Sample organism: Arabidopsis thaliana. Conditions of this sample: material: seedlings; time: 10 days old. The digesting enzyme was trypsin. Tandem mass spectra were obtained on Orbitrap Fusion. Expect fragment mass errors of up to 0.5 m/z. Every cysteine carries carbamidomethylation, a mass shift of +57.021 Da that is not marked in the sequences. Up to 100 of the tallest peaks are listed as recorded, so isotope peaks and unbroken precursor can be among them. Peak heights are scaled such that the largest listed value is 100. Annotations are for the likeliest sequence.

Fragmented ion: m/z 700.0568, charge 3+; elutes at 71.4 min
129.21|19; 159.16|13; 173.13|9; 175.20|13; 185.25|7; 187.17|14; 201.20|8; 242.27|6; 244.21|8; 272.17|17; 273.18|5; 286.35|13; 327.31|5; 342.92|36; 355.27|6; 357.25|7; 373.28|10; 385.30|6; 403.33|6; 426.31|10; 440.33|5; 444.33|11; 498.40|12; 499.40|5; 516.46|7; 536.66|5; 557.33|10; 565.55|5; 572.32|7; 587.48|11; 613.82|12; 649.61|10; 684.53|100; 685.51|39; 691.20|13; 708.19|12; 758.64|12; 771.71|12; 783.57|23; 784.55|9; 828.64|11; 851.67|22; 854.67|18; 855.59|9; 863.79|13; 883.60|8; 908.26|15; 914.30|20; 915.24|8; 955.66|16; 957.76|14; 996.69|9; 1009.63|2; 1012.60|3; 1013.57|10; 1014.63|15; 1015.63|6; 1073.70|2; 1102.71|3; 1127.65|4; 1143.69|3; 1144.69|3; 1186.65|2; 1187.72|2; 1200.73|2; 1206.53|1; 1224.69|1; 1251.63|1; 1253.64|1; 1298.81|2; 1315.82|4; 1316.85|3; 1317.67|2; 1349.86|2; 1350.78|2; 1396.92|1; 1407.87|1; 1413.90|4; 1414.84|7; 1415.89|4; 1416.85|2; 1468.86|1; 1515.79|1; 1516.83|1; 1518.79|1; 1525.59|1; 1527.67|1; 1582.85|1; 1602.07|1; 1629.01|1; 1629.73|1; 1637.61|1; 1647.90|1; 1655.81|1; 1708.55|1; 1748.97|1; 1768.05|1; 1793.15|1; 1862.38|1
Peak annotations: y1 = 175.20; y3 = 403.33; y4 = 516.46; y5 = 587.48; y6 = 684.53; y6²⁺ = 342.92; y7 = 783.57; y8 = 854.67; y9 = 955.66; y10 = 1102.71; y13 = 1413.90; y14²⁺ = 771.71; y16²⁺ = 863.79; y17²⁺ = 914.30; b2 = 173.13; b3 = 272.17; b4 = 373.28; b4²⁺ = 187.17; b5 = 444.33; b6 = 557.33; b9 = 883.60; b10 = 996.69; b11 = 1143.69; b11²⁺ = 572.32; b13 = 1315.82; b14 = 1414.84; b14²⁺ = 708.19; y3-H2O = 385.30; y4-H2O = 498.40; b4-H2O = 355.27; b5-H2O = 426.31; b13-H2O²⁺ = 649.61; a3 = 244.21; y7 isotope = 784.55; y8 isotope = 855.59; b11 isotope = 1144.69; b14 isotope = 1415.89
Proposed sequence: GDVTALKPTIM[Oxidation]TAVPAILDR
Conf.: 99%
Monoisotopic mass: 2097.1504 Da | Precursor mass error: -0.9 ppm | Explained intensity: 60% | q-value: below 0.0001 | Measured neutral mass: 2097.149 Da | Order not shown by the fragments: G1-D2, P8-T9, L18-D19